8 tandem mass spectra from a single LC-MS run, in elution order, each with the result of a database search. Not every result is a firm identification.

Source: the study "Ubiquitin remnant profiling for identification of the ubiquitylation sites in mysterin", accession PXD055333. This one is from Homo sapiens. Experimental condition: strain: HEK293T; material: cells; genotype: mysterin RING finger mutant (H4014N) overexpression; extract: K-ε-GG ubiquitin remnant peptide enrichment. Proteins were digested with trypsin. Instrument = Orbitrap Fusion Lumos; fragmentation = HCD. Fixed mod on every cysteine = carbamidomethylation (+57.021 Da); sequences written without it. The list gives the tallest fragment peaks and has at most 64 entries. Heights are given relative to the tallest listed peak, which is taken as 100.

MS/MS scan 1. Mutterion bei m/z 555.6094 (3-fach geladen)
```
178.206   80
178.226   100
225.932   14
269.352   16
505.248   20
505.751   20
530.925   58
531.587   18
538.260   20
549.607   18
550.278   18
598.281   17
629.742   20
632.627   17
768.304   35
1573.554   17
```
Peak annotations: y4 at 538.26, y6 +DD at 768.30, y8^2 +LK at 505.25, y10^2 +GE at 598.28, precursor-H2O^3 at 549.61, y8^2 M+1 at 505.75
Potential peptides:
#1 QK[GG]VGELKDDDFEK - 90%
Explained intensity: 26% | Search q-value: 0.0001 | From protein: Dual specificity mitogen-activated protein kinase kinase 1 (MAP2K1, Q02750)

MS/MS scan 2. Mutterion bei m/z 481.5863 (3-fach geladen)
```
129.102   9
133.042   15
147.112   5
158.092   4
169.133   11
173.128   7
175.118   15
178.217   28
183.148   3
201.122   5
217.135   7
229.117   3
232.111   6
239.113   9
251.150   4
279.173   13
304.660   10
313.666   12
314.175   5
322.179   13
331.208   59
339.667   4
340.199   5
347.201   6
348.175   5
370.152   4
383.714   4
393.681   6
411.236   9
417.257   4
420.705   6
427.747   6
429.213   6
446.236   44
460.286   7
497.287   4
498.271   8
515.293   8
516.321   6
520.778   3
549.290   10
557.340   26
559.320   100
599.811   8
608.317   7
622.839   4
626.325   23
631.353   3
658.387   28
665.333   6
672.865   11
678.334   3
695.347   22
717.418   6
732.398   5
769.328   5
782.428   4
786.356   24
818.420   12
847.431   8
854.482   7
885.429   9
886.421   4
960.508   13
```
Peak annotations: y1 +R at 175.12, y2 +K[GG] at 417.26, y3 +V at 516.32, y4 +D at 631.35, y5 +T at 732.40, y6 +D at 847.43, y7 +L at 960.51, y8^2 +H at 549.29, y9^2 +T at 599.81, y10^2 +M at 665.33, y1-NH3 at 158.09, a2 at 217.14
Potential peptides:
#1 LMTHLDTDVK[GG]R - 90%
Explained intensity: 12% | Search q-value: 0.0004 | From protein: Chaperone Ric-8A (RIC8A, Q9NPQ8)

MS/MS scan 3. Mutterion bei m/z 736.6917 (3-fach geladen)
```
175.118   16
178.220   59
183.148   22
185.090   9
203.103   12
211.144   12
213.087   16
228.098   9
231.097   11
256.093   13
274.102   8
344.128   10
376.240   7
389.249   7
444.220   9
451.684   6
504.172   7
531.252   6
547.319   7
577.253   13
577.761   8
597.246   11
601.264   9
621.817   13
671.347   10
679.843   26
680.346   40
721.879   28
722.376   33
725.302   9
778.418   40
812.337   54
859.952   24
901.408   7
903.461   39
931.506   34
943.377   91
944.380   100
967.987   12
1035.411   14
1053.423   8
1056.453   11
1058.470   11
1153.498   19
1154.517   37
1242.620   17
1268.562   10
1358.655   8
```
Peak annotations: y2 +K[GG]K at 389.25, y7 at 931.51, y10 +SSH at 1242.62, y10^2 at 621.82, y11^2 +V at 671.35, y12^2 +T at 721.88, y13^2 +L at 778.42, y14^2 +Y at 859.95, y15^2 +S at 903.46, y16^2 +E at 967.99, b3 +DGT at 274.10, b3-H2O at 256.09, b17-H2O^2 at 901.41, y12^2 M+1 at 722.38
Potential peptides:
#1 DGTESYLTVSSHPNSLMK[GG]K - 50%
#2 DGTESYLTVSSHPNSLMKK[GG] - 45%
The fragments leave the site open.
From protein: Serine/threonine-protein kinase PLK1 (PLK1, P53350)

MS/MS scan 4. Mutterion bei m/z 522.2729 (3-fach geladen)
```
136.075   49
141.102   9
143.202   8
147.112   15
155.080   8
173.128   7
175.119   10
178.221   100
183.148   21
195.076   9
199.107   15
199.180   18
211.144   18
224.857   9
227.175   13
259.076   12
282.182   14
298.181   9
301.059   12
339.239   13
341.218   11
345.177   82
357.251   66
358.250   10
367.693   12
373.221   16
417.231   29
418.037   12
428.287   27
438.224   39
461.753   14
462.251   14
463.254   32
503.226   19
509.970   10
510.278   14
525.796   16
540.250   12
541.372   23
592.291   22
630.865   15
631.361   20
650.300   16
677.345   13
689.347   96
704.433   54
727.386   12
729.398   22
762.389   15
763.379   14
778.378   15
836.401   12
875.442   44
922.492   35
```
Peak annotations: y1 +K at 147.11, y4 +SQT at 463.25, y5 +E at 592.29, y6 +P at 689.35, y6^2 at 345.18, y7 +F at 836.40, b2 +LL at 227.18, b5 +K[GG]ME at 729.40, a2 at 199.18, int K[GG]ME at 503.23, int K[GG]MEF at 650.30
Potential peptides:
#1 LLK[GG]MEFPESQTK - 99%
Explained intensity: 28% | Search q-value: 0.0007 | From protein: Pre-mRNA-splicing factor CWC22 homolog (CWC22, Q9HCG8)

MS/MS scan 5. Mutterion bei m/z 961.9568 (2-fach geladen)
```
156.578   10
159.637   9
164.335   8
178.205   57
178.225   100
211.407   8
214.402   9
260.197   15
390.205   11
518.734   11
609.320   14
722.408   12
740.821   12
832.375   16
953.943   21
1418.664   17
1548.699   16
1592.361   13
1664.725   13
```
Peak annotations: y2 +IK at 260.20, y5 +YAD at 609.32, y6 +L at 722.41, y12 at 1418.66, b12 at 1548.70, b13^2 +D at 832.38
Potential peptides:
#1 DK[GG]FNECGHVLYADIK - 90%
Explained intensity: 24% | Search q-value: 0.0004 | From protein: Heterogeneous nuclear ribonucleoprotein M (HNRNPM, P52272)

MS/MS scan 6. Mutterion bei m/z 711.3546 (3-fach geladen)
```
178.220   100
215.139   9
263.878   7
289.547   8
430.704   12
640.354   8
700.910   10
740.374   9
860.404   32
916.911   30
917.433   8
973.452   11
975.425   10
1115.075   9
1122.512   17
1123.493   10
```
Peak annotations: y8 at 860.40, y8^2 at 430.70, y9 +D at 975.43, y10 +F at 1122.51, a2 at 215.14
Potential peptides:
#1 ELAVK[GG]QVQFDPDSPETSK - 60%

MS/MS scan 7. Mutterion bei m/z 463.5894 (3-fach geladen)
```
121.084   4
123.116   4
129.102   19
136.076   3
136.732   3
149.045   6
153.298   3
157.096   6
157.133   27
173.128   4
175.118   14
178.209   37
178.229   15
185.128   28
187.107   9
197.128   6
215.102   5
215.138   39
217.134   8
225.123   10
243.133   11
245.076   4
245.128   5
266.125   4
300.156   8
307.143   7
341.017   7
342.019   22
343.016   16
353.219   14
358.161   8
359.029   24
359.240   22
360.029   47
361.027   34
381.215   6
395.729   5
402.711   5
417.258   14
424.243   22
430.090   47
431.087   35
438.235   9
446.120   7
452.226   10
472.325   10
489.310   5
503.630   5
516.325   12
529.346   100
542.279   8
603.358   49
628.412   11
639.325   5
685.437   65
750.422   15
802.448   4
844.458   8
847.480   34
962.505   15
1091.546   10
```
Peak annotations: y1 +R at 175.12, y2 +K[GG] at 417.26, y3 +V at 516.33, y4 +S at 603.36, y5 +F at 750.42, y6 +P at 847.48, y6^2 at 424.24, y7 +D at 962.51, y8 +E at 1091.55, b2 +IA at 185.13, b5 +IED at 542.28, b6 +P at 639.33, a2 at 157.13, int IED at 358.16
Potential peptides:
#1 IAIEDPFSVK[GG]R - 99%
Explained intensity: 26% | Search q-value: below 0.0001 | From protein: Terminal uridylyltransferase 4 (TUT4, Q5TAX3)

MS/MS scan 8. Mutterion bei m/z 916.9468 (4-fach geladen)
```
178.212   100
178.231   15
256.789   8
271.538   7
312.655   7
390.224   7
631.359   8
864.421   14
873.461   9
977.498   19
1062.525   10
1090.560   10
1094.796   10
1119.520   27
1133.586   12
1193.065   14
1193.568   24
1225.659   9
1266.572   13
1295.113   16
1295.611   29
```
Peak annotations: y6 at 631.36, y19^2 at 1119.52, y20^2 +F at 1193.07, y22^2 +GF at 1295.11, b8 at 864.42, b9 +I at 977.50, b11 +VG at 1133.59, b23^2 at 1266.57, y20^2 M+1 at 1193.57, y22^2 M+1 at 1295.61
Potential peptides:
#1 FISDKDASIVGFFDDSFSEAHSEFLK[GG]AASNLR - 90%
Explained intensity: 48% | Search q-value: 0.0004 | From protein: Protein disulfide-isomerase A3 (PDIA3, P30101)